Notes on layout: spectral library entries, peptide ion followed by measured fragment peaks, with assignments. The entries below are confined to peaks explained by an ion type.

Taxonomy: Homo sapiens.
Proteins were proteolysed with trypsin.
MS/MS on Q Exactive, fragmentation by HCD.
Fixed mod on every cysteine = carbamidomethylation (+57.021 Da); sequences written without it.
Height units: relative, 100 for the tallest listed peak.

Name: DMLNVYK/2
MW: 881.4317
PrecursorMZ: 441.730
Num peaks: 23
72.082 47 immonium V
84.082 37 immonium K-NH3
86.098 100 immonium L/I
87.056 4 immonium N
88.040 18 a1
104.054 27 immonium M
129.104 53 y1-H2O
130.088 20 y1-NH3
136.078 23 immonium Y
147.115 36 y1
186.125 6 int NV-CO
214.121 8 int NV
219.082 90 a2
228.137 30 int LN
229.067 5 b2-H2O
247.077 21 b2
292.169 5 y2-H2O
310.180 36 y2
327.207 19 int LNV
409.251 11 y3
506.269 4 y4-NH3
523.296 20 y4
636.380 41 y5
Estimated probability: 0.99